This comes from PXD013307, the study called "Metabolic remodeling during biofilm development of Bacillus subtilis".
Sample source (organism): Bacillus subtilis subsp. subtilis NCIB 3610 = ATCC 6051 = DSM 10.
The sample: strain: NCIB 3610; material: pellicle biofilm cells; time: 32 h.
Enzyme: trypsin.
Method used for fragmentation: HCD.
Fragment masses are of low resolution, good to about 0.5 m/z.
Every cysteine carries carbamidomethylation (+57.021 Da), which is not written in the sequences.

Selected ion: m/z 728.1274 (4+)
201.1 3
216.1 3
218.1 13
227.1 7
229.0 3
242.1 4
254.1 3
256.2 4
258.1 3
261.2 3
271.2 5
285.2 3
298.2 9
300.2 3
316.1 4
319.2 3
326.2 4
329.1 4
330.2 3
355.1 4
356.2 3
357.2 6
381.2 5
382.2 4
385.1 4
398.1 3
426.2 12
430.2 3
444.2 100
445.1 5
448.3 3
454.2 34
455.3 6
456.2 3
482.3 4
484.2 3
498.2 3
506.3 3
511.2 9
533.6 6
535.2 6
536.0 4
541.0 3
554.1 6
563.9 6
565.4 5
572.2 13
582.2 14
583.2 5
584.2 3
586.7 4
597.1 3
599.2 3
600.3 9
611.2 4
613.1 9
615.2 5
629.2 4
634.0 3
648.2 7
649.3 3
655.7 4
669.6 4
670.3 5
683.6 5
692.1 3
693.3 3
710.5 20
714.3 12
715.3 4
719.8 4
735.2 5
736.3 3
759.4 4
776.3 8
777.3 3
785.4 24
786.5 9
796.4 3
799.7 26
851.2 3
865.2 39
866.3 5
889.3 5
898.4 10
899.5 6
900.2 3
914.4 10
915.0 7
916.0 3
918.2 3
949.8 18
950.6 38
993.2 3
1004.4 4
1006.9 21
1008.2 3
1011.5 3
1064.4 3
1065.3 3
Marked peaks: {"y3": 357.2, "y4": 454.2, "y6": 714.3, "y7": 785.4, "y8": 898.4, "y9": 1011.5, "b3": 216.1, "b4": 329.1, "b6": 600.3, "b11²⁺": 613.1, "b14²⁺": 799.7, "b15²⁺": 865.2, "b16²⁺": 914.4, "b17²⁺": 949.8, "b18²⁺": 1006.9, "b6-H2O": 582.2, "a6": 572.2, "y4 isotope": 455.3, "b6-H2O isotope": 583.2, "y6 isotope": 715.3, "y8 isotope": 899.5}
Proposed peptide: SGALRDM[Oxidation]VQNHIMQMVALLAMEPPIK 0.90 / SGALRDMVQNHIM[Oxidation]QMVALLAMEPPIK 0.05
The peaks do not settle the modification site.
Error: +0.3 ppm
Explained intensity: 36%
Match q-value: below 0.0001
Source protein: Glucose-6-phosphate 1-dehydrogenase (zwf, P54547)
Species: Bacillus subtilis
Observed mass: 2908.480 Da